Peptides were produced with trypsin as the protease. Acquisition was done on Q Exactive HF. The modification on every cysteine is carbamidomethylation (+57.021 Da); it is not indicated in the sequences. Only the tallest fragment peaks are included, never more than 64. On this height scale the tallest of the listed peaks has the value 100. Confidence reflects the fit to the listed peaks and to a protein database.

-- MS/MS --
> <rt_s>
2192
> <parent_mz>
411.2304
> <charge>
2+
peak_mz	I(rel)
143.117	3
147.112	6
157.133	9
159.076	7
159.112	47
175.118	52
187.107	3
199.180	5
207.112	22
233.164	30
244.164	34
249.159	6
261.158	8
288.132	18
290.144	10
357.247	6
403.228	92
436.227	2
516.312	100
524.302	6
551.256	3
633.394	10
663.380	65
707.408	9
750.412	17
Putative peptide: ASFLIDR
ID confidence: firm, 99%
Theoretical neutral mass: 820.4443 Da; Precursor error: +2.4 ppm; Matched intensity: 70%; Bond coverage: 6 of 6; Observed mass: 820.446 Da; Residues the ladder does not order: none
Ion assignments: 175.118 y1, 290.144 y2, 403.228 y3, 516.312 y4, 663.380 y5, 750.412 y6, 159.076 b2, 288.132 b3-H2O, 233.164 internal FL-CO, 261.158 internal FL